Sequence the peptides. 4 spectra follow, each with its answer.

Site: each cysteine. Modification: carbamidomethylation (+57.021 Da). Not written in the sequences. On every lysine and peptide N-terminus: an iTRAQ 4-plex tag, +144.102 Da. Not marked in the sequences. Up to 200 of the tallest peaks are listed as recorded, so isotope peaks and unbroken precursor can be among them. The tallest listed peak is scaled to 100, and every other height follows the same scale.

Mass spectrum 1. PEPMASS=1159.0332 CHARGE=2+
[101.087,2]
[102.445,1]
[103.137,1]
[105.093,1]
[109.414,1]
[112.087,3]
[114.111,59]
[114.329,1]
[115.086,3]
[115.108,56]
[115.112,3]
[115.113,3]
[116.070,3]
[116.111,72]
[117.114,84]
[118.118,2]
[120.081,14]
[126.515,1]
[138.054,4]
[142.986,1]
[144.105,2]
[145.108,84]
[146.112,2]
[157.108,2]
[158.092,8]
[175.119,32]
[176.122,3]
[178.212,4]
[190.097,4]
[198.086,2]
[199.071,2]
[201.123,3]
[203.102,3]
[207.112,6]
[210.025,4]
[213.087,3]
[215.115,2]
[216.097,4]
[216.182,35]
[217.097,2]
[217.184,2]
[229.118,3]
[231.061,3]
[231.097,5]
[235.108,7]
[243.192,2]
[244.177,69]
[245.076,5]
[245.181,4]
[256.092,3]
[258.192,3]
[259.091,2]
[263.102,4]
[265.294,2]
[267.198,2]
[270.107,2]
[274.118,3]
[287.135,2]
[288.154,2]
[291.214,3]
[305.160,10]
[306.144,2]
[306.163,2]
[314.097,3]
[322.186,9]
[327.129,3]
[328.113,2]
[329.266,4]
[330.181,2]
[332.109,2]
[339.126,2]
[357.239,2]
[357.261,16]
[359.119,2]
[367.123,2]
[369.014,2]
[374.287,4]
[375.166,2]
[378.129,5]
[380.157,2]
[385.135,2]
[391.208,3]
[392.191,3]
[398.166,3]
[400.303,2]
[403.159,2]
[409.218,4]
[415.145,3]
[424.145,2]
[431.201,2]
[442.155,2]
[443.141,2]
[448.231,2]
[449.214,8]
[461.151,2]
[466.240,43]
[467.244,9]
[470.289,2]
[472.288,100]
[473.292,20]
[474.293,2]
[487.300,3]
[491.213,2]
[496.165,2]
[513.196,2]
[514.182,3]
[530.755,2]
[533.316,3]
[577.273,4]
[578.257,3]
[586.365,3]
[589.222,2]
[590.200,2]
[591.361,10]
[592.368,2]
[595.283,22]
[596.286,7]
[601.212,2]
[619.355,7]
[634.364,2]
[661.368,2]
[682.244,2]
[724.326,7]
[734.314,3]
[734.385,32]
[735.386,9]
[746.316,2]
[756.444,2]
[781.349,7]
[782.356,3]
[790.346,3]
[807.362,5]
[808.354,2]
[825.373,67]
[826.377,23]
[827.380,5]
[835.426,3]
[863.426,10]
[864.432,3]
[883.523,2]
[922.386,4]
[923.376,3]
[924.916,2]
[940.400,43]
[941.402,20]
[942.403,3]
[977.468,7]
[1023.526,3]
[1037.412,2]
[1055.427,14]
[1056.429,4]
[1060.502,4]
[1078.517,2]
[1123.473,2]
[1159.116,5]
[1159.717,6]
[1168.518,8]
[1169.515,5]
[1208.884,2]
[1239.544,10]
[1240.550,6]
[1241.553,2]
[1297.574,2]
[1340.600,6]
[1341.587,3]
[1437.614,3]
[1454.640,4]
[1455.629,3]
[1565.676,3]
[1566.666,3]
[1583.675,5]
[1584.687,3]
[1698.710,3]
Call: VIDFDENTALDDTEEGSFR
Chance of being right: 99%
Chemical formula: C96[13C]3H149N24[15N]O39; Protein's organism: Mus musculus
Peaks accounted for: y1 175.119, y2 322.186, y3 409.218, y4 466.240, y5 595.283, y6 724.326, y7 825.373, y8 940.400, y9 1055.427, y10 1168.518, y11 1239.544, y12 1340.600, y13 1454.640, y14 1583.675, y15 1698.710, b1 244.177, b2 357.261, b3 472.288, b4 619.355, b5 734.385, b6 863.426, b7 977.468, b8 1078.517, y1-H2O 157.108, y1-NH3 158.092, y2-NH3 305.160, y3-H2O 391.208, y3-NH3 392.191, y4-H2O 448.231, y4-NH3 449.214, y5-H2O 577.273, y5-NH3 578.257, y7-H2O 807.362, y7-NH3 808.354, y8-H2O 922.386, y9-H2O 1037.412, y13-NH3 1437.614, y14-H2O 1565.676, y14-NH3 1566.666, b8-H2O 1060.502, a1 216.182, a2 329.266, a4 591.361, a6 835.426, int NT-H2O 198.086, int ID-CO 201.123, int TE-CO 203.102, int SF-CO 207.112, int TE-H2O 213.087, int NT 216.097, int SF-H2O 217.097, int ID 229.118, int DD 231.061, int TE 231.097, int SF 235.108, int DE 245.076, int EE 259.091, int DF 263.102, int NTA 287.135, int DDT-H2O 314.097, int DDT 332.109, int DEN 359.119, int DFD 378.129, int DDTE 461.151, int IDFD 491.213, imm. R-NH3 112.087, imm. F 120.081, whole tag 145.108, tag reporter 114.111, tag reporter 115.108, tag reporter 115.112, tag reporter 115.113, tag reporter 116.111, tag reporter 117.114, tag reporter 13C 118.118, whole tag 13C 146.112, y1 13C 176.122, a1 13C 217.184, b1 13C 245.181, y2-NH3 13C 306.163, y4 13C 467.244, b3 13C 473.292, b3 13C2 474.293, a4 13C 592.368, y5 13C 596.286, b5 13C 735.386, y7 13C 826.377, y7 13C2 827.380, b6 13C 864.432, y8 13C 941.402, y8 13C2 942.403, y9 13C 1056.429, y10 13C 1169.515, y11 13C 1240.550, y11 13C2 1241.553, y14 13C 1584.687

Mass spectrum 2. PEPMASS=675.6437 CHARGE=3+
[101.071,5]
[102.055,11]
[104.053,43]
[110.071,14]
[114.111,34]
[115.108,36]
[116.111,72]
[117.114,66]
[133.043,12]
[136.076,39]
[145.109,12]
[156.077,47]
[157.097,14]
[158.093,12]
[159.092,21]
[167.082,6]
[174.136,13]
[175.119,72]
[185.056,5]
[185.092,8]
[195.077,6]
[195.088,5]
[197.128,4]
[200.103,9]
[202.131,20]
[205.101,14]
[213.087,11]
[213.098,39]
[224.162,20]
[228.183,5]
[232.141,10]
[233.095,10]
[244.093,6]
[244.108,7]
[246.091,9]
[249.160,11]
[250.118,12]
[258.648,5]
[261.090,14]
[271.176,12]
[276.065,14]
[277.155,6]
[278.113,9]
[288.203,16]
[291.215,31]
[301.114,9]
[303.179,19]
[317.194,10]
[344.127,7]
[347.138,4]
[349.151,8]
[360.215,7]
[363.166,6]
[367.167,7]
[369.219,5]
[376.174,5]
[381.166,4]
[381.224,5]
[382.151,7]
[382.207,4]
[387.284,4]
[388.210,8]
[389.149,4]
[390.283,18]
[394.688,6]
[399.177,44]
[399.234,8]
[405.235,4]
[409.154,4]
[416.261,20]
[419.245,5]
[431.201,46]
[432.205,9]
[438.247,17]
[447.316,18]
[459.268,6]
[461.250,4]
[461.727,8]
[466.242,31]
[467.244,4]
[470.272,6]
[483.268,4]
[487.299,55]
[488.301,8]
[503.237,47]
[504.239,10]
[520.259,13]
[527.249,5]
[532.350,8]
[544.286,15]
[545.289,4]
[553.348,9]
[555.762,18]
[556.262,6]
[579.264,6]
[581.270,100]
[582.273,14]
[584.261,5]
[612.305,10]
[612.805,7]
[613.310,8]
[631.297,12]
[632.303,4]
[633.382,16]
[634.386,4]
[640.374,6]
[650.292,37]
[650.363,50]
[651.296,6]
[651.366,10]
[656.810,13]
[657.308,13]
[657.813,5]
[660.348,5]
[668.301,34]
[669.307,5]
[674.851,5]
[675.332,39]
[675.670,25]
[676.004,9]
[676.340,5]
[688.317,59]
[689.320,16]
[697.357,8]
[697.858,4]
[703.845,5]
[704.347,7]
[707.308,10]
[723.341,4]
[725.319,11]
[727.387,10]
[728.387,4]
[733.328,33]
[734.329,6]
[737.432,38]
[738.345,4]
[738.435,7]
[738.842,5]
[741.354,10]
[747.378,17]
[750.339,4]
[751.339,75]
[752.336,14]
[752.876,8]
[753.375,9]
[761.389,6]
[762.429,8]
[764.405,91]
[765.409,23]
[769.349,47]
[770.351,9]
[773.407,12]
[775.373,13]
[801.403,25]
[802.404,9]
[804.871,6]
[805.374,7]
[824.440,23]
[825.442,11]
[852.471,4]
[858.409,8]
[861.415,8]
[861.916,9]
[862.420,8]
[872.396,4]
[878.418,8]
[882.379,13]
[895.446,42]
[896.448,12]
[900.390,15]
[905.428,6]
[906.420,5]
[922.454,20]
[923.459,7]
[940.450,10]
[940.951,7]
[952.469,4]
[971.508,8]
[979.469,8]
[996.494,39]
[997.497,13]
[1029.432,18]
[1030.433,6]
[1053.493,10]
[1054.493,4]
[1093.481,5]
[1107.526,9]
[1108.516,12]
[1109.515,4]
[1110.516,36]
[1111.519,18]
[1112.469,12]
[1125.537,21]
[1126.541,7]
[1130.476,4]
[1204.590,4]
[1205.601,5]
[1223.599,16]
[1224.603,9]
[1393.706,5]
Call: SAYDSTMETMNYAQIR
Chance of being right: 99%
Chemical formula: C82[13C]3H133N22[15N]O30S2; Protein's organism: Mus musculus
Peaks accounted for: y1 175.119, y2 288.203, y3 416.261, y4 487.299, y5 650.363, y6 764.405, y7 895.446, y8 996.494, y9 1125.537, b1 232.141, b2 303.179, b3 466.242, b4 581.270, b5 668.301, b6 769.349, b7 900.390, b8 1029.432, b9 1130.476, y1-NH3 158.093, y2-NH3 271.176, y3-NH3 399.234, y4-NH3 470.272, y6-NH3 747.378, y7-NH3 878.418, y8-NH3 979.469, y9-H2O 1107.526, y9-NH3 1108.516, b5-H2O 650.292, b6-H2O 751.339, b7-H2O 882.379, b9-H2O 1112.469, a3 438.247, a6 741.354, a7 872.396, int AQ 200.103, int TM-CO 205.101, int TM 233.095, int MN 246.091, int NY-CO 250.118, int ME 261.090, int NY 278.113, int TMN 347.138, int NYA 349.151, int YAQ 363.166, int MNY 409.154, imm. Q 101.071, imm. E 102.055, imm. M 104.053, imm. Y 136.076, whole tag 145.109, tag reporter 114.111, tag reporter 115.108, tag reporter 116.111, tag reporter 117.114, b3 13C 467.244, y4 13C 488.301, b4 13C 582.273, b5-H2O 13C 651.296, y5 13C 651.366, b5 13C 669.307, b6-H2O 13C 752.336, y6 13C 765.409, b6 13C 770.351, y7 13C 896.448, y8 13C 997.497, b8 13C 1030.433, y9-NH3 13C 1109.515, y9 13C 1126.541

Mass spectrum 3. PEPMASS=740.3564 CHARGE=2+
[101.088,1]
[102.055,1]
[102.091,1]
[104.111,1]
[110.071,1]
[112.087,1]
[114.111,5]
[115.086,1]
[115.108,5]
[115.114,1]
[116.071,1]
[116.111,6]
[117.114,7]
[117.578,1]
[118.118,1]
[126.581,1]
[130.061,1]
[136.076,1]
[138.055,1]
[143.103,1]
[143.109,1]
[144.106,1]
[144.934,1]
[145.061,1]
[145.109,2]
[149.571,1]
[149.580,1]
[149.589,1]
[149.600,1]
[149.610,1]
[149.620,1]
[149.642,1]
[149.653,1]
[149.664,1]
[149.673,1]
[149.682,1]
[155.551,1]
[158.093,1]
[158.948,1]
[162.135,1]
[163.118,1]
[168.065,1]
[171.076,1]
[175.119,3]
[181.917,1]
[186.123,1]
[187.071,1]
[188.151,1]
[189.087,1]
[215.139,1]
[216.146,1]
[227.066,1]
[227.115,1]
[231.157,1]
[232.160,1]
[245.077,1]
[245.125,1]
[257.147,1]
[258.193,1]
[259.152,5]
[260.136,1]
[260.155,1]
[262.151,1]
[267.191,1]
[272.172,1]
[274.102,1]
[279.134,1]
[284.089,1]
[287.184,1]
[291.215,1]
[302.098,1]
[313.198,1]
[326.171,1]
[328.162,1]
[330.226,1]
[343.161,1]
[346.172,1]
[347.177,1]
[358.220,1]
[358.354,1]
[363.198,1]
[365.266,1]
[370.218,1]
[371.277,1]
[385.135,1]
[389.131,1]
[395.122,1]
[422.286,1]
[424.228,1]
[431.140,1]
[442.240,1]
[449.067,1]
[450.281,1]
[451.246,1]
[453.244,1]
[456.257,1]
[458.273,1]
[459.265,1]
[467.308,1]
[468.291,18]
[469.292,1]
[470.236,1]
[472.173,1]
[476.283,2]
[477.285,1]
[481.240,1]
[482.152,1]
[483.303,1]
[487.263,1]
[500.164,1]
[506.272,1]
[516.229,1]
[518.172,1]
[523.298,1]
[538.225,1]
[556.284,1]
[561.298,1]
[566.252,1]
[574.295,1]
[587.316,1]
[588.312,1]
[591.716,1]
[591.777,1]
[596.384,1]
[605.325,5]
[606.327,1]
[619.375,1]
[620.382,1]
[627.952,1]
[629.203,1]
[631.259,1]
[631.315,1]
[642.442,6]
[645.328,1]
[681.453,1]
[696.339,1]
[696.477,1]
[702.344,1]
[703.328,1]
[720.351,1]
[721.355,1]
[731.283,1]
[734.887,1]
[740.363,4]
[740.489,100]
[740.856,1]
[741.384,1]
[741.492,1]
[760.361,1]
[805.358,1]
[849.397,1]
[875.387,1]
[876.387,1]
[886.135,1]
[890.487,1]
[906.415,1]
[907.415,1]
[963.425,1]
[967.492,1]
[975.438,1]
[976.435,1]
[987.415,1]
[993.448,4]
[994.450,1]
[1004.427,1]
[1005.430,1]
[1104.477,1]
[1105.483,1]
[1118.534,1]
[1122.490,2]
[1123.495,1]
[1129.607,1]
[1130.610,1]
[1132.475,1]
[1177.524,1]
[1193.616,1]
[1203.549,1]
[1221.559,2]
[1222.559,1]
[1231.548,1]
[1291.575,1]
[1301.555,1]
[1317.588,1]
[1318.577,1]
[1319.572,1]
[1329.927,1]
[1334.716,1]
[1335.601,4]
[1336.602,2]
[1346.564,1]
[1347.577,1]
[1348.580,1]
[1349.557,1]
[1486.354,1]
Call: NVESGEDELTSR
Chance of being right: 99%
Chemical formula: C56[13C]3H98N17[15N]O26; Protein's organism: Mus musculus
Peaks accounted for: y1 175.119, y2 262.151, y3 363.198, y4 476.283, y5 605.325, y6 720.351, y7 849.397, y8 906.415, y9 993.448, y10 1122.490, y11 1221.559, b1 259.152, b2 358.220, b3 487.263, b4 574.295, b5 631.315, b6 760.361, b7 875.387, b8 1004.427, y1-NH3 158.093, y2-NH3 245.125, y3-NH3 346.172, y4-H2O 458.273, y5-H2O 587.316, y6-H2O 702.344, y6-NH3 703.328, y9-H2O 975.438, y10-H2O 1104.477, y11-H2O 1203.549, b3-NH3 470.236, b4-H2O 556.284, a1 231.157, a2 330.226, a3 459.265, a8 976.435, int SG 145.061, int TS-H2O 171.076, int GE 187.071, int TS 189.087, int LT 215.139, int ED-H2O 227.066, int ED 245.077, int ESG 274.102, int GED-H2O 284.089, int GED 302.098, int SGED 389.131, int GEDE 431.140, imm. E 102.055, imm. R-NH3 112.087, whole tag 145.109, tag reporter 114.111, tag reporter 115.108, tag reporter 115.114, tag reporter 116.111, tag reporter 117.114, tag reporter 13C 118.118, a1 13C 232.160, b1 13C 260.155, y3-NH3 13C 347.177, y4 13C 477.285, y5 13C 606.327, y6 13C 721.355, b7 13C 876.387, y8 13C 907.415, y9 13C 994.450, b8 13C 1005.430, y10-H2O 13C 1105.483, y10 13C 1123.495, y11 13C 1222.559

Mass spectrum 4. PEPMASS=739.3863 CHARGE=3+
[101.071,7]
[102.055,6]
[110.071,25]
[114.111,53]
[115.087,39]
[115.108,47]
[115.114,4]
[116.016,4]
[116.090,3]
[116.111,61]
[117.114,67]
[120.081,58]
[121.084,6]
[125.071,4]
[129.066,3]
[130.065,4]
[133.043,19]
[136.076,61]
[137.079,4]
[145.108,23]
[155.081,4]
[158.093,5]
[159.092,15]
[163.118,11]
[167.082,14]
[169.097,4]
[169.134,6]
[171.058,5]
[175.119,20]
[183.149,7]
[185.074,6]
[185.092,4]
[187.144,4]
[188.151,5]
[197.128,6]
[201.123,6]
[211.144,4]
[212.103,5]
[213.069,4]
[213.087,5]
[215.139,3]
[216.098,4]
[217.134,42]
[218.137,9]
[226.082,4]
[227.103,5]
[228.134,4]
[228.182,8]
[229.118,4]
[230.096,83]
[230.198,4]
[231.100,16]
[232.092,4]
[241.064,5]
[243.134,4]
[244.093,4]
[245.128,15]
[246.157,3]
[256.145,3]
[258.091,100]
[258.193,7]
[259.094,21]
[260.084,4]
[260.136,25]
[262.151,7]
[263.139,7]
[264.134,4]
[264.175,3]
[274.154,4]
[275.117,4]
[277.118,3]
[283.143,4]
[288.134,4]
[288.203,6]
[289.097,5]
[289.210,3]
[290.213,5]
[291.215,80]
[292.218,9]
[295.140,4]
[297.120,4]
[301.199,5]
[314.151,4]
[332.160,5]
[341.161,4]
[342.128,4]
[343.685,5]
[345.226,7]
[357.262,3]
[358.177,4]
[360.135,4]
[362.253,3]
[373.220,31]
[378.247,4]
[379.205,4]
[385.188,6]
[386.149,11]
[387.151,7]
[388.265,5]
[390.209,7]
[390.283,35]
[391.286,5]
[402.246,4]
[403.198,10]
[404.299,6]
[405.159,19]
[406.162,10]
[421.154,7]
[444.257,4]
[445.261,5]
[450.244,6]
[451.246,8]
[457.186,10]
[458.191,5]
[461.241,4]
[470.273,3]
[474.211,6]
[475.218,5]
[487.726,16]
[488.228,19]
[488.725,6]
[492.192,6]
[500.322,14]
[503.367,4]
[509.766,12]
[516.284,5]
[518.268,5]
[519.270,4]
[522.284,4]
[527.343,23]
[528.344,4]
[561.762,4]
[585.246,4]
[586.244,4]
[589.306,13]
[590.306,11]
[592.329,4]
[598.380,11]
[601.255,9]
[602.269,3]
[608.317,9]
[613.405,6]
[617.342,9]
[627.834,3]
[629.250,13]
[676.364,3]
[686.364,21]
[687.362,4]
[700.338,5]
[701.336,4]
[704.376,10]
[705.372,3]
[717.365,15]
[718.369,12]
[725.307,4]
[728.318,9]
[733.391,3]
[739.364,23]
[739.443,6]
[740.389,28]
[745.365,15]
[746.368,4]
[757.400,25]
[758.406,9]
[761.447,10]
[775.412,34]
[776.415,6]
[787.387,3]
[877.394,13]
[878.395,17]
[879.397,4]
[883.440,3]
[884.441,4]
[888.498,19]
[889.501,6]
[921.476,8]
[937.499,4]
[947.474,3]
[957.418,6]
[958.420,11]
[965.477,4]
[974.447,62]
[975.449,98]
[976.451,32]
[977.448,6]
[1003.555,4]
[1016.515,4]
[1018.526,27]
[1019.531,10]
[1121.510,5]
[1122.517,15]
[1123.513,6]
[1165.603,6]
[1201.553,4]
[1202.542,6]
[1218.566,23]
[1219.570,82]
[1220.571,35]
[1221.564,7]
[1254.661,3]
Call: DIPFSAIYFPCYAHVK
Chance of being right: 99%
Chemical formula: C101[13C]6H154N22[15N]2O25S; Protein's organism: Mus musculus
Peaks accounted for: y1 291.215, y2 390.283, y3 527.343, y3++ 264.175, y4 598.380, y5 761.447, y6 921.476, y6++ 461.241, y7 1018.526, y7++ 509.766, y8 1165.603, b1 260.136, b2 373.220, b3 470.273, b4 617.342, b5 704.376, b6 775.412, b7 888.498, b5-H2O 686.364, b6-H2O 757.400, a2 345.226, precursor-H2O+++ 733.391, int PFS-H2O 314.151, int PFS 332.160, int PFSA 403.198, int FPC 405.159, int PCY 421.154, int PCYA 492.192, int PFSAI 516.284, int PCYAH 629.250, int PCYAHV 728.318, imm. H 110.071, imm. F 120.081, imm. C(cam) 133.043, imm. Y 136.076, whole tag 145.108, tag reporter 114.111, tag reporter 115.108, tag reporter 115.114, tag reporter 116.111, tag reporter 117.114, imm. F 13C 121.084, imm. Y 13C 137.079, y1 13C 292.218, y2 13C 391.286, int FPC 13C 406.162, y3 13C 528.344, b5-H2O 13C 687.362, b6-H2O 13C 758.406, b6 13C 776.415, b7 13C 889.501, y7 13C 1019.531

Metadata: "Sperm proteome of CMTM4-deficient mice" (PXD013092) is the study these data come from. The sample under study is from Mus musculus. Digestion was done with trypsin. Data were collected on Q Exactive.